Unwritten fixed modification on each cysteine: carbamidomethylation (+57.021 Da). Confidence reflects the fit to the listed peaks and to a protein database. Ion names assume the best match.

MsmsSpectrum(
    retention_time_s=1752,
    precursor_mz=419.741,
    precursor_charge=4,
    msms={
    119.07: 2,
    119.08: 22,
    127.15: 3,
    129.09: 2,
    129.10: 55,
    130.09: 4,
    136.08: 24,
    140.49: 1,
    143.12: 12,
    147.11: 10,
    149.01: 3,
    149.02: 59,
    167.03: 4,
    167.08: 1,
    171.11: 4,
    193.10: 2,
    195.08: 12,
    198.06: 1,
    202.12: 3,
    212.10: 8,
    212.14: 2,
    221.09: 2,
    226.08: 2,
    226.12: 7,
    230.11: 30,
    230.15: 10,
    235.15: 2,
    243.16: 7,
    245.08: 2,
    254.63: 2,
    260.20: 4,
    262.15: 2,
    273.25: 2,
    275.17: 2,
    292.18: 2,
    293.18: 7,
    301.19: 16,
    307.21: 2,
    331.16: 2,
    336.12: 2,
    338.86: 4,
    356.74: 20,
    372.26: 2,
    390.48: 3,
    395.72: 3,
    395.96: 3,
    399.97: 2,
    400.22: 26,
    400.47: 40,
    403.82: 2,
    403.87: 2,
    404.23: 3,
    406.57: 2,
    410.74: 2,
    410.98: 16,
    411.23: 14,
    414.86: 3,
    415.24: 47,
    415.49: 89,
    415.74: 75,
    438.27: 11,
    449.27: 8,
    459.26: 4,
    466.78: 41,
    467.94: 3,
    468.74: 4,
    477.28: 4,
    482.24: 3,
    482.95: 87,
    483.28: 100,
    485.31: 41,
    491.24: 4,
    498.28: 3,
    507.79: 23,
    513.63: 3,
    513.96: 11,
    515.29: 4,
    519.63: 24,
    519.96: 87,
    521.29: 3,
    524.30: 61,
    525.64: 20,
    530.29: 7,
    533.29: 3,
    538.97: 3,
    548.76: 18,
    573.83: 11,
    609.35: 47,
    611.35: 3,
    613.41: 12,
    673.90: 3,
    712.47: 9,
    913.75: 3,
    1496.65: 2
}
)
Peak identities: y1 +K = 147.11, y2 +I = 260.20, y4 +PQ = 485.31, y4++ = 243.16, y5 +K = 613.41, y5++ = 307.21, y6 +V = 712.47, y6++ = 356.74, y7++ +Y = 438.27, y8++ +G = 466.78, y9++ +D = 524.30, y10++ +V = 573.83, y11++ +A = 609.35, y11+++ = 406.57, y12+++ +K = 449.27, b4 = 331.16, b5 +K = 459.26, b6 +A = 530.29, y1-H2O = 129.10, y1-NH3 = 130.09, b7-H2O = 611.35, precursor-H2O++++ = 415.24, precursor-NH3++++ = 415.49, int(TAK) = 301.19, int(DGY) = 336.12, Y immonium = 136.08, precursor-NH3++++ M+1 = 415.74
Candidate: SATAKAVDGYVKPQIK
Est. probability: 98%
PTMs: none | Formula: C75H126N20O23 | Monoisotopic mass: 1674.9305 Da | Intensity explained: 45% | Backbone bonds with an ion: 11 of 15 | Protein: Signal transducer and activator of transcription 5B (STAT5B, P51692) | Residues whose order the peaks leave open: S1-A4, P13-Q14

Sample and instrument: Species sampled: Homo sapiens. Ions fragmented via HCD.